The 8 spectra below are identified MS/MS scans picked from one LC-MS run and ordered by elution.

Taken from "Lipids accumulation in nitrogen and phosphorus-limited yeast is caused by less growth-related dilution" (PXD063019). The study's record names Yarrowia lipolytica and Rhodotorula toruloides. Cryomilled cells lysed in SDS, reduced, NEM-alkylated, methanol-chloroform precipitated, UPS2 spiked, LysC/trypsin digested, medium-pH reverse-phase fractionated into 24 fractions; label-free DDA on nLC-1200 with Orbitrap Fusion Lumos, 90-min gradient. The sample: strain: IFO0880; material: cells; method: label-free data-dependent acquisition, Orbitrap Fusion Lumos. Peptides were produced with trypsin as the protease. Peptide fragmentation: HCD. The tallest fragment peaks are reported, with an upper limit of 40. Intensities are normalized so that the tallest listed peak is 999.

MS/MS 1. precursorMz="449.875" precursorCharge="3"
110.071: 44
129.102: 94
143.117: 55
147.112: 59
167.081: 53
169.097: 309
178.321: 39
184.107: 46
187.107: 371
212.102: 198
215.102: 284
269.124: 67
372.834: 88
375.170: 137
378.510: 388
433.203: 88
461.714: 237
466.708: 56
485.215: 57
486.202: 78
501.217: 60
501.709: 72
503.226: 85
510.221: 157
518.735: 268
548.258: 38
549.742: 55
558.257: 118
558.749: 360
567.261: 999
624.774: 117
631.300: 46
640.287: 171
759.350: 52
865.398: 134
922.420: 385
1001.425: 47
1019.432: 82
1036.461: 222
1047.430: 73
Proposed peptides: {"VDPNGPQHQC(+125.05)K": 0.99}
Modifications: N-ethylmaleimide on C10
Matched intensity: 82%
Peak labels:
m/z 110.071: imm. H
m/z 129.102: y1-18
m/z 147.112: y1
m/z 184.107: internal PN-28
m/z 187.107: a2
m/z 212.102: internal PN
m/z 215.102: b2
m/z 269.124: internal PNG
m/z 375.170: y2
m/z 378.510: y9^3+
m/z 433.203: y6^2+
m/z 461.714: y7^2+
m/z 485.215: y3-18
m/z 486.202: y3-17
m/z 503.226: y3
m/z 510.221: y8-17^2+
m/z 518.735: y8^2+
m/z 558.749: y9-17^2+
m/z 567.261: y9^2+
m/z 624.774: y10^2+
m/z 640.287: y4
m/z 865.398: y6
m/z 922.420: y7
m/z 1019.432: y8-17
m/z 1036.461: y8

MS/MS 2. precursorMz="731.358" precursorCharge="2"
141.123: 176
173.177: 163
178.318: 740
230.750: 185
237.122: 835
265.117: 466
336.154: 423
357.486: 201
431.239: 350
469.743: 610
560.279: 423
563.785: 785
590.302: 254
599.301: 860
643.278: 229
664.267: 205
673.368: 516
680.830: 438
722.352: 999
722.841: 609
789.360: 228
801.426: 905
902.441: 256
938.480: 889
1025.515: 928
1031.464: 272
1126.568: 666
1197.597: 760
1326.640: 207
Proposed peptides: {"TYATSHQLEQQR": 0.99}
Modifications: none
Matched intensity: 87%
Peak labels:
m/z 237.122: a2
m/z 265.117: b2
m/z 336.154: b3
m/z 431.239: y3
m/z 469.743: y7^2+
m/z 560.279: y4
m/z 563.785: y9^2+
m/z 590.302: y10-18^2+
m/z 599.301: y10^2+
m/z 643.278: b6-18
m/z 673.368: y5
m/z 680.830: y11^2+
m/z 722.352: precursor-18^2+
m/z 722.841: precursor-17^2+
m/z 789.360: b7
m/z 801.426: y6
m/z 902.441: b8
m/z 938.480: y7
m/z 1025.515: y8
m/z 1031.464: b9
m/z 1126.568: y9
m/z 1197.597: y10

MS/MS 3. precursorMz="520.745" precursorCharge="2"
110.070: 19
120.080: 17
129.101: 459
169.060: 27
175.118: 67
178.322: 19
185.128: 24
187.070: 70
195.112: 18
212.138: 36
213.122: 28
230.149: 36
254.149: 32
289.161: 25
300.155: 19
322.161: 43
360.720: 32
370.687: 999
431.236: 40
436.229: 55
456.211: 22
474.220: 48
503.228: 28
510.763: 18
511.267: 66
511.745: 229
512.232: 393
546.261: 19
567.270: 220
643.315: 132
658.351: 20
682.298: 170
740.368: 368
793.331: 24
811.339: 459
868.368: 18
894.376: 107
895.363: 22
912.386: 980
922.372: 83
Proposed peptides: {"KTEDMFNR": 0.99}
Modifications: none
Matched intensity: 49%
Peak labels:
m/z 120.080: imm. F
m/z 175.118: y1
m/z 212.138: b2-18
m/z 213.122: b2-17
m/z 230.149: b2
m/z 289.161: y2
m/z 436.229: y3
m/z 456.211: b4-18
m/z 474.220: b4
m/z 512.232: precursor-17^2+
m/z 567.270: y4
m/z 682.298: y5
m/z 793.331: y6-18
m/z 811.339: y6
m/z 894.376: y7-18
m/z 895.363: y7-17
m/z 912.386: y7

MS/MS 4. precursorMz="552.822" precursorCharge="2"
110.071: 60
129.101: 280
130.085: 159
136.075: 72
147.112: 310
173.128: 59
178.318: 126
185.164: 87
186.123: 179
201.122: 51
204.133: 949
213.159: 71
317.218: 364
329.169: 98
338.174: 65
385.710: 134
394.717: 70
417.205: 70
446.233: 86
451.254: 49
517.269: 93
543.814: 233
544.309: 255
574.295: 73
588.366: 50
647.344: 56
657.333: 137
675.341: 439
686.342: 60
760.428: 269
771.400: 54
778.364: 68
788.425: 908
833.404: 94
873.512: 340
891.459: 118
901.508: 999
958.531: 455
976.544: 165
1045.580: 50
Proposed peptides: {"RSSSVGTLLGK": 0.99}
Modifications: none
Matched intensity: 85%
Peak labels:
m/z 129.101: y1-18
m/z 130.085: y1-17
m/z 147.112: y1
m/z 186.123: y2-18
m/z 204.133: y2
m/z 317.218: y3
m/z 329.169: b7-18^2+
m/z 338.174: b7^2+
m/z 385.710: b8-18^2+
m/z 394.717: b8^2+
m/z 451.254: b9^2+
m/z 517.269: b5
m/z 543.814: precursor-18^2+
m/z 544.309: precursor-17^2+
m/z 574.295: b6
m/z 588.366: y6
m/z 647.344: a7
m/z 657.333: b7-18
m/z 675.341: b7
m/z 760.428: a8
m/z 771.400: b8-17
m/z 788.425: b8
m/z 873.512: a9
m/z 901.508: b9
m/z 958.531: b10

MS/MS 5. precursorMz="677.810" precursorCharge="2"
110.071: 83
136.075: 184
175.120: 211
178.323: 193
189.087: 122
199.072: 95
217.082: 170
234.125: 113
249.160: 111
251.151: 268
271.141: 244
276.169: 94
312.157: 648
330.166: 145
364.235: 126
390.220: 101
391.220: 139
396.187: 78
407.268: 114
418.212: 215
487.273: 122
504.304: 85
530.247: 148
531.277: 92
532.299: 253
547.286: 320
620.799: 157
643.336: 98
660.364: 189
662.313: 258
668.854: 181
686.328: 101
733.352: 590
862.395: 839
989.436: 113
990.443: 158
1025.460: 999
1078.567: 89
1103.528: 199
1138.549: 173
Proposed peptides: {"DTLYEADGSIDR": 0.99}
Modifications: none
Matched intensity: 55%
Peak labels:
m/z 136.075: imm. Y
m/z 175.120: y1
m/z 189.087: a2
m/z 199.072: b2-18
m/z 217.082: b2
m/z 312.157: b3-18
m/z 330.166: b3
m/z 547.286: y5
m/z 662.313: y6
m/z 733.352: y7
m/z 862.395: y8
m/z 1025.460: y9
m/z 1138.549: y10

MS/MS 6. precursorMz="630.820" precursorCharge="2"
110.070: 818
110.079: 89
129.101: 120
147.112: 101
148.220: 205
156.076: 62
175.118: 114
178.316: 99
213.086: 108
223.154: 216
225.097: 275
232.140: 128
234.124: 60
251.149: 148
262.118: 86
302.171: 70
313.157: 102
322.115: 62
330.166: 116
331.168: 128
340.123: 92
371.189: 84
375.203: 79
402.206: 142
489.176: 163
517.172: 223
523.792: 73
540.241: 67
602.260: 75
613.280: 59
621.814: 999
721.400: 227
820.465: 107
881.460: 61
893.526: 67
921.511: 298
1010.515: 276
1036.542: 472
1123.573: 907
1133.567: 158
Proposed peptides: {"HSDTVYNLVGR": 0.99}
Modifications: none
Matched intensity: 59%
Peak labels:
m/z 110.070: imm. H
m/z 175.118: y1
m/z 225.097: b2
m/z 232.140: y2
m/z 322.115: b3-18
m/z 340.123: b3
m/z 540.241: b5
m/z 621.814: precursor-18^2+
m/z 721.400: y6
m/z 820.465: y7
m/z 921.511: y8
m/z 1036.542: y9
m/z 1123.573: y10

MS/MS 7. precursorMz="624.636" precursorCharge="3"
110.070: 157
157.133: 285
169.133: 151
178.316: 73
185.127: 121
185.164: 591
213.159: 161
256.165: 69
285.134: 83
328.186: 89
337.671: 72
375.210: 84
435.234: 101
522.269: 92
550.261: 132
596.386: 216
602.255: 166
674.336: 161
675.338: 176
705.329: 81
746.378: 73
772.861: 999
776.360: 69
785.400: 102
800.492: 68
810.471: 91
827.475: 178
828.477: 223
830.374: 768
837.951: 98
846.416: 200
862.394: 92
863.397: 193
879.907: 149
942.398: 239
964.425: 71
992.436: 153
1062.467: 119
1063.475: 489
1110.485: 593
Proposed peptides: {"LVDPSLHPAPSNGPDC(+125.05)K": 0.90}
Modifications: N-ethylmaleimide on C16
Matched intensity: 50%
Peak labels:
m/z 110.070: imm. H
m/z 185.164: a2
m/z 213.159: b2
m/z 328.186: b3
m/z 435.234: internal PSLH
m/z 772.861: y14^2+
m/z 830.374: y15^2+
m/z 863.397: b16^2+
m/z 879.907: y16^2+
m/z 942.398: y8
m/z 1110.485: y10

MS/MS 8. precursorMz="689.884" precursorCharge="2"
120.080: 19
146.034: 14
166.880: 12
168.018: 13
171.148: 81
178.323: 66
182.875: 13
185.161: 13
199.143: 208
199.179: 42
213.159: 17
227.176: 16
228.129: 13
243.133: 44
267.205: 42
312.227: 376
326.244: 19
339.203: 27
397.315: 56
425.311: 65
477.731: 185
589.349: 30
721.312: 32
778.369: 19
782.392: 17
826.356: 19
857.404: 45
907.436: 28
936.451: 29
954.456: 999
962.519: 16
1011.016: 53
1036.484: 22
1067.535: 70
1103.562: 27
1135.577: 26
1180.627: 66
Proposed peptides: {"VVLIPPTDFYSK": 0.90}
Modifications: none
Matched intensity: 81%
Peak labels:
m/z 120.080: imm. F
m/z 171.148: a2
m/z 199.143: b2
m/z 199.179: internal LI-28
m/z 213.159: internal VL
m/z 227.176: internal LI
m/z 312.227: b3
m/z 326.244: internal VLI
m/z 397.315: a4
m/z 425.311: b4
m/z 477.731: y8^2+
m/z 857.404: y7
m/z 936.451: y8-18
m/z 954.456: y8
m/z 1067.535: y9
m/z 1180.627: y10